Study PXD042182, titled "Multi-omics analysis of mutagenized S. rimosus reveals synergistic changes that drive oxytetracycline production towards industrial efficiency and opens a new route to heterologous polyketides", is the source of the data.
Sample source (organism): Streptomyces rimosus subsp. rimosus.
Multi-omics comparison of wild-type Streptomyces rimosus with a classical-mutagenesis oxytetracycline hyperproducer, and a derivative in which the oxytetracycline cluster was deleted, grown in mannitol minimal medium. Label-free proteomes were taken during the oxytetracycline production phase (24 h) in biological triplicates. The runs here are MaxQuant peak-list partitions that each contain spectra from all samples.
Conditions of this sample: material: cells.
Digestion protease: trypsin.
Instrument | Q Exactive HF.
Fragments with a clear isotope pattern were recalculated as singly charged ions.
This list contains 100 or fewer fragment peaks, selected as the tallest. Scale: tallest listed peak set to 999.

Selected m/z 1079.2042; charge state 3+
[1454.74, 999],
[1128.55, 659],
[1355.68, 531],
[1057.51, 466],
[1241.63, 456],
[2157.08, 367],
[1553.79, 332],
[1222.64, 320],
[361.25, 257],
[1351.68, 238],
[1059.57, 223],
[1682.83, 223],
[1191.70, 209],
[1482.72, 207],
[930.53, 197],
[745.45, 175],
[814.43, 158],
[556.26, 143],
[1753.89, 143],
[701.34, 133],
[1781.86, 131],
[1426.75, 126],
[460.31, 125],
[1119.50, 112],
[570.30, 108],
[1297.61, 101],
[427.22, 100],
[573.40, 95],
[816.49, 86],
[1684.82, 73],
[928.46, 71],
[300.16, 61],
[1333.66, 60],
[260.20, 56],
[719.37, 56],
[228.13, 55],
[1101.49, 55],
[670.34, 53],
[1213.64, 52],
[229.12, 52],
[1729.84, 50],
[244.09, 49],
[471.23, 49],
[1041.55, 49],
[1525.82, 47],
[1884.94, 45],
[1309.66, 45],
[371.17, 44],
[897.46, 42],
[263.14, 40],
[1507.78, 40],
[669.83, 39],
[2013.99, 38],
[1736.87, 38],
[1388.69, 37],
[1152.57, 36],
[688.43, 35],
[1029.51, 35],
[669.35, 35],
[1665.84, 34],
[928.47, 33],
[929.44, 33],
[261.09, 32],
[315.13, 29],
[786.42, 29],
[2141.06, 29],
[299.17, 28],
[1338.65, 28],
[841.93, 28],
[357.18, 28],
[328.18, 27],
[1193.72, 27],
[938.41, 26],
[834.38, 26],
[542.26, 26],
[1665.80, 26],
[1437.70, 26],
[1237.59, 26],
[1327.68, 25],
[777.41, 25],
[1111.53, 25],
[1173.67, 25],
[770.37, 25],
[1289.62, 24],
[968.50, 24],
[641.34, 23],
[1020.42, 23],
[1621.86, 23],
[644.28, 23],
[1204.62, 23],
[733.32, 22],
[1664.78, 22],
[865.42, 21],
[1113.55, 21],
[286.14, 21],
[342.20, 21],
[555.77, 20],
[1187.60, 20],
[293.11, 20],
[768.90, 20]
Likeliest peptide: RGQEVMLNEALNVVEAMEYENAGDIVTLK 0.99
Modifications: none; Calculated mass: 3234.5901 Da; Intensity explained: 73%; Backbone bonds with an ion: 24 of 28; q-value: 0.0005; Protein's organism: Streptomyces rimosus; Neutral mass: 3234.591 Da; Residues the ladder does not order: R1-E4, L28-K29
Ion assignments: b13 (1454.74), b10 (1128.55), b12 (1355.68), b9 (1057.51), b11 (1241.63), y11 (1222.64), y3 (361.25), y12 (1351.68), y10 (1059.57), y13 (1482.72), y9 (930.53), y7 (745.45), b7 (814.43), b10-NH3++ (556.26), b16 (1753.89), b6 (701.34), y16 (1781.86), a13 (1426.75), y4 (460.31), b5 (570.30), y5 (573.40), y8 (816.49), int. VEA (300.16), y24++ (1333.66), y2 (260.20), b13-NH3++ (719.37), int. LN (228.13), b12-NH3++ isotope (670.34), a11 (1213.64), int. EV (229.12), int. NE (244.09), b4 (471.23), y10-H2O (1041.55), b17 (1884.94), b12-NH3++ (669.83), b18 (2013.99), b16-NH3 (1736.87), y6 (688.43), a9 (1029.51), b15-NH3 (1665.84), b8 (928.47), int. ME (261.09), int. GQE (315.13), int. ALN (299.17), b12-NH3 (1338.65), b15++ (841.93), int. QEV (357.18), a12 (1327.68), b14++ (777.41), b10-NH3 (1111.53), y11-H2O (1204.62), y15-H2O (1664.78), int. GDI (286.14), b10-H2O++ (555.77), int. EY (293.11), b14-NH3++ (768.90)